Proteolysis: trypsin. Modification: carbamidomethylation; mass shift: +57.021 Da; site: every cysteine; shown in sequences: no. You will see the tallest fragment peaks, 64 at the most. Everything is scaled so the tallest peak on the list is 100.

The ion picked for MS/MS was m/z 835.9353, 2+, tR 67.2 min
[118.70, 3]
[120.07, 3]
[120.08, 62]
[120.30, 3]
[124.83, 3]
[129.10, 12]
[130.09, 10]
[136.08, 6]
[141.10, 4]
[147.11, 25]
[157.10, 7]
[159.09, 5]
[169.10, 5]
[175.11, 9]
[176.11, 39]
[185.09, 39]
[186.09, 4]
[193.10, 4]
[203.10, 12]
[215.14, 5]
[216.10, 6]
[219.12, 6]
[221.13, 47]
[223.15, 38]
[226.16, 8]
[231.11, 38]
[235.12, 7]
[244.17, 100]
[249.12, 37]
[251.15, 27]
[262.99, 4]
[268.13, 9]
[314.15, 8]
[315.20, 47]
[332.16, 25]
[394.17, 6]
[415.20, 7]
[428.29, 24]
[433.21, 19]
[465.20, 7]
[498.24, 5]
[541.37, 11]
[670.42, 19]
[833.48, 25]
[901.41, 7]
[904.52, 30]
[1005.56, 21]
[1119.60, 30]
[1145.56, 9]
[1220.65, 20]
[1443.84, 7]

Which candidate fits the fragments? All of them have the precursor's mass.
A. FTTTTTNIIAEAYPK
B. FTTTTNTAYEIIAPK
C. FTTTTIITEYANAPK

Answer: B
Per candidate, the matched b and y ions number 6 for A, 12 for B and 6 for C.

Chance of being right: 99%
Annotation: Imm-F 120.08; y1-H2O 129.10; y1-NH3 130.09; Imm-Y 136.08; internal AP-CO 141.10; y1 147.11; internal AP 169.10; internal TT-CO 175.11; internal TT-H2O 185.09; internal TT 203.10; internal TN 216.10; a2 221.13; y2-H2O 226.16; b2-H2O 231.11; y2 244.17; b2 249.12; y3 315.20; b3-H2O 332.16; y4 428.29; b4-H2O 433.21; internal TAYE 465.20; y5 541.37; y6 670.42; y7 833.48; y8 904.52; y9 1005.56; y10 1119.60; y11 1220.65